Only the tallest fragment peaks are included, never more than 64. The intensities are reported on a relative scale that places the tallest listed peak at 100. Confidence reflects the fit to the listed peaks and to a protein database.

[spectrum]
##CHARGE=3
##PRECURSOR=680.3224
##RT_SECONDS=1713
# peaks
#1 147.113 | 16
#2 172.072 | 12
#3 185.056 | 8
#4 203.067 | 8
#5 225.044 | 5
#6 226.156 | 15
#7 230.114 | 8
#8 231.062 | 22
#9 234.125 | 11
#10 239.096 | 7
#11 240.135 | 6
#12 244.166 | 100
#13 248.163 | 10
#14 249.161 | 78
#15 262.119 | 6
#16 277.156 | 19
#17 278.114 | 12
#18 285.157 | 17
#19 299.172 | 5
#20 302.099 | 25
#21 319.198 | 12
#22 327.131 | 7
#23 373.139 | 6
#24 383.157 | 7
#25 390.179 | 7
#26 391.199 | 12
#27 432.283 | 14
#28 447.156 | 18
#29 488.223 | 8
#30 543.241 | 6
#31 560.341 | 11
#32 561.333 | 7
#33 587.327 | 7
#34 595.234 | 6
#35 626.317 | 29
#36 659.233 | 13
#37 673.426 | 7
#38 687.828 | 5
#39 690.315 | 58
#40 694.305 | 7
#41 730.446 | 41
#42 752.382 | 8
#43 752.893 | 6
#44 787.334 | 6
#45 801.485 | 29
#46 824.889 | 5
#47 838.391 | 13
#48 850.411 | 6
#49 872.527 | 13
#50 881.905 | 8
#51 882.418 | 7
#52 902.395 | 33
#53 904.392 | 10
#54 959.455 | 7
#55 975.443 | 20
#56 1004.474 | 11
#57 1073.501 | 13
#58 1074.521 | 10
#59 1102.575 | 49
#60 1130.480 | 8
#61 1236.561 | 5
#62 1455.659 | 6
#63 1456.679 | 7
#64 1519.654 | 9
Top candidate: LYNFQNTQKPDPSM[Oxidation]DPK (0.90)
Mods: oxidation on M14
Precursor mass error: -0.6 ppm
Matched intensity: 45%
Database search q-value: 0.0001
Explained peaks: 147.113 = y1; 226.156 = y2-H2O; 244.166 = y2; 249.161 = a2; 277.156 = b2; 390.179 = internal-NFQ; 391.199 = b3; 447.156 = internal-DPSM[Oxidation]; 488.223 = y4-H2O; 626.317 = y6-CH4SO; 659.233 = internal-PDPSM[Oxidation]D; 690.315 = y6; 787.334 = y7-H2O; 824.889 = y14(2+); 838.391 = y8-CH4SO; 881.905 = y15(2+); 902.395 = y8

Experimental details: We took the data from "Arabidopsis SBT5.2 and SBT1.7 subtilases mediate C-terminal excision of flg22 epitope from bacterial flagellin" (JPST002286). Sample details: organism: Arabidopsis thaliana; strain: Columbia; material: submerged culture medium; genotype: wild type; medium: B5 liquid medium with 1% sucrose; extract: Lys-C/trypsin digest. Protein digestion was performed with trypsin. Mass spectrometer Q Exactive, fragmentation HCD.